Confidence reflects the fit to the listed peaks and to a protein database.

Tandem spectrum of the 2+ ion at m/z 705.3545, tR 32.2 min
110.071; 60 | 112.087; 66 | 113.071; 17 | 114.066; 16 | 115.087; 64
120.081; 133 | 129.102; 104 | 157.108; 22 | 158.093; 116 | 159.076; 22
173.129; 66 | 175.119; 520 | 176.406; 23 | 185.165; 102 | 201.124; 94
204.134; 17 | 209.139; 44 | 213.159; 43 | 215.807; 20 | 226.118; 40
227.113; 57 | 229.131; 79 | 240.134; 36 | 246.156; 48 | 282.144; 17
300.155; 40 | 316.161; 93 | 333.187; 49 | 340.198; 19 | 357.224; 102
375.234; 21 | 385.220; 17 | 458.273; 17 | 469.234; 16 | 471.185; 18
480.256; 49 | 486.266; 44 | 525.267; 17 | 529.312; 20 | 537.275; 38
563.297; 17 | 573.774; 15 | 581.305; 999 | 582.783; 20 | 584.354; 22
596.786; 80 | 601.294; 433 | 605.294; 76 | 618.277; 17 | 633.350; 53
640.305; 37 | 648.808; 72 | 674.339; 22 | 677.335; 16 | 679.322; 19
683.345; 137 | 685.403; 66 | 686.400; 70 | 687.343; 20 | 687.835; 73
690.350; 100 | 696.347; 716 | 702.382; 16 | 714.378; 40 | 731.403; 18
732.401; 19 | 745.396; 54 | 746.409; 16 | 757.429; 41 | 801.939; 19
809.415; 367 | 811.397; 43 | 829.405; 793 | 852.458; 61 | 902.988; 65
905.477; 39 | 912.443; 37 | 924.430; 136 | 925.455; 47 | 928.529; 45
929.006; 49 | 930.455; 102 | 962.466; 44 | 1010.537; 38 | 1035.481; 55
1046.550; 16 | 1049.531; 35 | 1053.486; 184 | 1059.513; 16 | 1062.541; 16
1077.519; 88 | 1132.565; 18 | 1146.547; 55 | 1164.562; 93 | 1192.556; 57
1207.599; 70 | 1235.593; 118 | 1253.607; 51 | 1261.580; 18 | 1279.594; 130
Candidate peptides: {"ISREDLDTFSAR": "99%"}
Modifications: none | Formula: C59H96N18O22 | Calculated mass: 1408.6947 Da | Precursor mass error: -0.1 ppm | Bonds covered: 11 of 11 | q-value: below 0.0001 | Source protein: 3-ketoacyl-CoA thiolase (Thiolase I, acetyl-CoA transferase) (fadA, Q0RG14) | Species: Frankia alni | Neutral mass: 1408.694 Da
Identified fragments:
| m/z | ion |
|---|---|
| 175.119 | y1 |
| 246.156 | y2 |
| 333.187 | y3 |
| 480.256 | y4 |
| 581.305 | y5 |
| 809.415 | y7 |
| 1053.486 | y9 |
| 605.294 | y10²⁺ |
| 648.808 | y11²⁺ |
| 201.124 | b2 |
| 357.224 | b3 |
| 486.266 | b4 |
| 601.294 | b5 |
| 714.378 | b6 |
| 829.405 | b7 |
| 930.455 | b8 |
| 1077.519 | b9 |
| 1164.562 | b10 |
| 582.783 | b10²⁺ |
| 1235.593 | b11 |
| 157.108 | y1-H2O |
| 158.093 | y1-NH3 |
| 229.131 | y2-NH3 |
| 316.161 | y3-NH3 |
| 563.297 | y5-H2O |
| 1035.481 | y9-H2O |
| 1192.556 | y10-NH3 |
| 596.786 | y10-NH3²⁺ |
| 1279.594 | y11-NH3 |
| 640.305 | y11-NH3²⁺ |
| 340.198 | b3-NH3 |
| 469.234 | b4-NH3 |
| 811.397 | b7-H2O |
| 912.443 | b8-H2O |
| 1059.513 | b9-H2O |
| 1146.547 | b10-H2O |
| 573.774 | b10-H2O²⁺ |
| 173.129 | a2 |
| 458.273 | a4 |
| 1049.531 | a9 |
| 1207.599 | a11 |
| 696.347 | p-H2O²⁺ |
| 159.076 | int. SA |
| 112.087 | imm(R-NH3) |
| 120.081 | imm(F) |

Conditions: Sampled organism(s): Frankia alni ACN14a. Conditions of this sample: strain: ACN14a. Cleavage enzyme: trypsin. Acquired on Q Exactive.